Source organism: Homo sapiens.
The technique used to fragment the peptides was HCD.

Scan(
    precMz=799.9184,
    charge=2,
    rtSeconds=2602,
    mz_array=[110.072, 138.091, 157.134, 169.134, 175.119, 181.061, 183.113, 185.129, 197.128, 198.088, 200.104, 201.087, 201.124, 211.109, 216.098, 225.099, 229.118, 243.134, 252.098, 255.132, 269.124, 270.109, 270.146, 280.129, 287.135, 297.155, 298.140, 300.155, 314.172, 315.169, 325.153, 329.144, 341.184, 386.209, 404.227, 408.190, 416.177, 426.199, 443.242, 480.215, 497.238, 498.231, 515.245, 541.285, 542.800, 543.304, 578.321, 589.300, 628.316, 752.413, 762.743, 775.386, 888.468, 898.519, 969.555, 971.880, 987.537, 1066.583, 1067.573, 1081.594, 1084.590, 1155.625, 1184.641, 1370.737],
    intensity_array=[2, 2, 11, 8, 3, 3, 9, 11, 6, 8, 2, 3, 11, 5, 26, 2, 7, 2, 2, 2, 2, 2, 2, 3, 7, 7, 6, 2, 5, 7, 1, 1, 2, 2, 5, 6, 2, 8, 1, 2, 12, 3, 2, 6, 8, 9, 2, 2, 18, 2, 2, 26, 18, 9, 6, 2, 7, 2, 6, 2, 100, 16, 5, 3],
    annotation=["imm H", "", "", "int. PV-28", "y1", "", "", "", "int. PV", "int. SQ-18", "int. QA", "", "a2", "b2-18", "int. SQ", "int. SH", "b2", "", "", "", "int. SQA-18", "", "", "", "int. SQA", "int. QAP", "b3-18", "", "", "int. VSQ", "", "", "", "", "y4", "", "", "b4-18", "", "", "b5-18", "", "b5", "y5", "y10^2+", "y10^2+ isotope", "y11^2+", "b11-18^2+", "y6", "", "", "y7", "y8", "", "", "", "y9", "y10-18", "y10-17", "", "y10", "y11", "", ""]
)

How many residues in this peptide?
A total of 15 residues.

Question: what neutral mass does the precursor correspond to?
With 1.00728 as the proton mass, (m/z − 1.00728) × 2 = 1597.822 Da.

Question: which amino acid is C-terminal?
Arginine, symbol R.

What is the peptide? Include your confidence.
#1 EVSQAPVIFSHSAAR	0.99

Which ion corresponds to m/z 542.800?
m/z 542.800 is y10^2+: the last 10 residues (PVIFSHSAAR), charge 2+.